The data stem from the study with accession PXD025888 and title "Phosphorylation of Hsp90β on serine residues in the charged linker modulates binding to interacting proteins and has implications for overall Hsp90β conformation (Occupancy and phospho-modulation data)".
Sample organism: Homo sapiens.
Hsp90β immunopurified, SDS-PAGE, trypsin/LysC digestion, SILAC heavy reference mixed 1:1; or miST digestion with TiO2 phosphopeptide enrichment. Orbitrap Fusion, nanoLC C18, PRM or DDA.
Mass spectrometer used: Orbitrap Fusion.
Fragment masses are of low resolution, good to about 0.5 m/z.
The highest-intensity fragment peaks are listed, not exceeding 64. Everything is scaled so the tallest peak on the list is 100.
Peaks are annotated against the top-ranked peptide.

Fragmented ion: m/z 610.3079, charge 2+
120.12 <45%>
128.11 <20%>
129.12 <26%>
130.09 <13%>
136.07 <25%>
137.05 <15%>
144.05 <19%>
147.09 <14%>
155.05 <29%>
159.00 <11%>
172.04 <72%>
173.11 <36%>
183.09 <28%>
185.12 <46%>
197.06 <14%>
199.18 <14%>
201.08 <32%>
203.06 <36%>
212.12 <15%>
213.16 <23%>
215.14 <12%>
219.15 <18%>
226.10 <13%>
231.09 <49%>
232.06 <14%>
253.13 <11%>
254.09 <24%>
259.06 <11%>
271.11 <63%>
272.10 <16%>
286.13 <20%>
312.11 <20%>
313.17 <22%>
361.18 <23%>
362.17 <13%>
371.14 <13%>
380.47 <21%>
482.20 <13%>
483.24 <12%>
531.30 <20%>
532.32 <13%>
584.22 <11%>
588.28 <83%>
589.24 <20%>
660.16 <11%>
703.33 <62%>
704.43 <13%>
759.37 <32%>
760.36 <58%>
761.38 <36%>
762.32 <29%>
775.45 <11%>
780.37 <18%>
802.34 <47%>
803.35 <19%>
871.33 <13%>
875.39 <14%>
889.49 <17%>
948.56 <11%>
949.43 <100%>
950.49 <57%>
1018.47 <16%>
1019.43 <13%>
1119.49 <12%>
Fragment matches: 120.12 Imm-F | 144.05 a2 | 155.05 b2-NH3 | 172.04 b2 | 185.12 y1 | 253.13 b3-H2O | 254.09 b3-NH3 | 271.11 b3 | 313.17 y2 | 531.30 y4 | 588.28 y5 | 589.24 y5 iso1 | 703.33 y6 | 704.43 y6 iso1 | 760.36 b8 | 761.38 b8 iso1 | 802.34 y7 | 803.35 y7 iso1 | 889.49 b9-H2O | 949.43 y8 | 950.49 y8 iso1 | 1018.47 b10-NH3 | 1019.43 b10-NH3 iso1
Best candidate: NGVFVDGAFQR[+10.0083]
Confidence: 0.99
Also possible: none found
Modified residues: a heavy SILAC label on R11
Molecular formula: C48[13C]6H80N12[15N]4O16
Calculated mass: 1218.6021 Da
Mass error: -0.7 ppm
Explained intensity: 54%
Cleavages seen: 9 of 10
Protein match: Forkhead box protein K1 (FOXK1, P85037)